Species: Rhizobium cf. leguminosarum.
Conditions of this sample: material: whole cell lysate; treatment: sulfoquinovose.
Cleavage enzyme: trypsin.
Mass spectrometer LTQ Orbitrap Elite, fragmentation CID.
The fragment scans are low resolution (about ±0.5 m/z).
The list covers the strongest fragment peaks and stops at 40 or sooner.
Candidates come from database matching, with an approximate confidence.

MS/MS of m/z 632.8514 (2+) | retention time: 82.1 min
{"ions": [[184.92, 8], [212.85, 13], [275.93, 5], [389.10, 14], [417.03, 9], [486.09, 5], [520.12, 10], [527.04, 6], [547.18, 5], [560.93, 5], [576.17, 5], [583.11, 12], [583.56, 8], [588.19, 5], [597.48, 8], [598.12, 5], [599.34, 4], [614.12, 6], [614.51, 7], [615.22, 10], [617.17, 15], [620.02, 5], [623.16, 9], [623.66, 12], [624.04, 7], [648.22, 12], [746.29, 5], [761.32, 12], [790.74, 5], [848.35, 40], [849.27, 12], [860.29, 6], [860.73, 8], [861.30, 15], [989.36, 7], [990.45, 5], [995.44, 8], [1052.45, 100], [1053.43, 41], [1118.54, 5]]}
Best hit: VIGFSLQMIEK (leaning, 65%); or VLGFSLQMIEK (doubtful, 30%)
Matched peaks, assuming the first: 275.93 y2+, 389.10 y3+, 520.12 y4+, 648.22 y5+, 761.32 y6+, 848.35 y7+, 995.44 y8+, 1052.45 y9+, 583.11 y10++, 212.85 b2+, 417.03 b4+, 617.17 b6+, 989.36 b9+, 1118.54 b10+, 486.09 b5-H2O+, 184.92 a2+, 623.66 prec-H2O++, 849.27 y7+ isotope, 990.45 b9+ isotope, 1053.43 y9+ isotope